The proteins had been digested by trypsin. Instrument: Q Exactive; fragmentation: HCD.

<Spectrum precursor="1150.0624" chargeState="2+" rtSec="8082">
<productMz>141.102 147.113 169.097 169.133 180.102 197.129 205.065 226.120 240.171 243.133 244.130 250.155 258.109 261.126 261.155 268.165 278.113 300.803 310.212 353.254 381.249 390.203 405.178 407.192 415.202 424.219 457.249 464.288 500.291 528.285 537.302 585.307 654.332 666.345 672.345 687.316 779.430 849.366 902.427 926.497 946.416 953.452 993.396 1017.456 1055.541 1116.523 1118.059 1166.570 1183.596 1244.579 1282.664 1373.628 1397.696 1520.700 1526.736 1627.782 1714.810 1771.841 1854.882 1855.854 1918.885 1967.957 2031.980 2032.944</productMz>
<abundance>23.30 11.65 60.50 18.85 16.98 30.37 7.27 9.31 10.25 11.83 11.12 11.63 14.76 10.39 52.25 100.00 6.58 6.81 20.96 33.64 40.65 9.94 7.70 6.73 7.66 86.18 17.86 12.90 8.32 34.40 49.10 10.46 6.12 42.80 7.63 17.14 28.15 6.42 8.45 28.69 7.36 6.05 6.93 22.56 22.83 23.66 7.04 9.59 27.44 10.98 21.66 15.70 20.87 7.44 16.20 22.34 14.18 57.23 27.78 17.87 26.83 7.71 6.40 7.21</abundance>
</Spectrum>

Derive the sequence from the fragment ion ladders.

The precursor at m/z 1150.0624 with charge 2+ has a neutral mass of 2298.110 Da.

Reading from the C-terminal end, the y series starts at water plus a proton (19.018):
y1 147.113: +128.095 = K
y2 261.155: +114.042 = N
y3 424.219: +163.064 = Y
y4 537.302: +113.083 = L/I
y5 666.345: +129.043 = E
y6 779.430: +113.085 = L/I
y7 926.497: +147.067 = F
y8 1055.541: +129.044 = E
y9 1183.596: +128.055 = Q
y10 1282.664: +99.068 = V
y11 1397.696: +115.032 = D
y12 1526.736: +129.040 = E
y13 1627.782: +101.046 = T
y14 1714.810: +87.028 = S
y15 1771.841: +57.031 = G
y16 1918.885: +147.044 = M(+15.99)
MH+ - last y ion: 380.23 = unidentified residues

b series, reading in from the N-terminus, initial value a proton (1.007):
b2 169.097: +168.090 = a gap that fits A + P (order open)
b3 268.165: +99.068 = V
b4 381.249: +113.084 = L/I
b5 528.285: +147.036 = M(+15.99)
b6 585.307: +57.022 = G
b7 672.345: +87.038 = S
b9 902.427: +230.082 = a gap that fits E + T (order open)
b10 1017.456: +115.029 = D
b11 1116.523: +99.067 = V
b12 1244.579: +128.056 = Q
b13 1373.628: +129.049 = E
b14 1520.700: +147.072 = F

That gives [168.090]VLM[Oxidation]GSTEDVQEFLELYNK; these steps do not settle the rest. L = Leu or Ile.

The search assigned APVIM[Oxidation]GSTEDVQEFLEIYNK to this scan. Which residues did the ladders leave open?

AP weighs 168.090, for the gap of 168.090.
Peptide mass: 2298.109 Da (calculated).

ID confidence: 99%
Annotated peaks: 147.11 y1, 261.16 y2, 424.22 y3, 537.30 y4, 666.35 y5, 779.43 y6, 926.50 y7, 1055.54 y8, 1183.60 y9, 1282.66 y10, 1397.70 y11, 1526.74 y12, 1627.78 y13, 1714.81 y14, 1771.84 y15, 1918.89 y16, 169.10 b2, 268.17 b3, 381.25 b4, 528.29 b5, 585.31 b6, 672.35 b7, 902.43 b9, 1017.46 b10, 1116.52 b11, 1244.58 b12, 1373.63 b13, 1520.70 b14, 244.13 y2-NH3, 407.19 y3-NH3, 1166.57 y9-NH3, 1854.88 y16-CH4SO, 1967.96 y17-CH4SO, 250.16 b3-H2O, 464.29 b5-CH4SO, 654.33 b7-H2O, 953.45 b10-CH4SO, 141.10 a2, 240.17 a3, 353.25 a4, 500.29 a5, 1118.06 prec-CH4SO^2, 169.13 internal-PV-CO, 197.13 internal-PV, 205.07 internal-M[Oxidation]G, 243.13 internal-LE, 258.11 internal-QE, 261.13 internal-IM[Oxidation], 278.11 internal-YN, 310.21 internal-PVI, 390.20 internal-EFL, 405.18 internal-QEF, 457.25 internal-PVIM[Oxidation]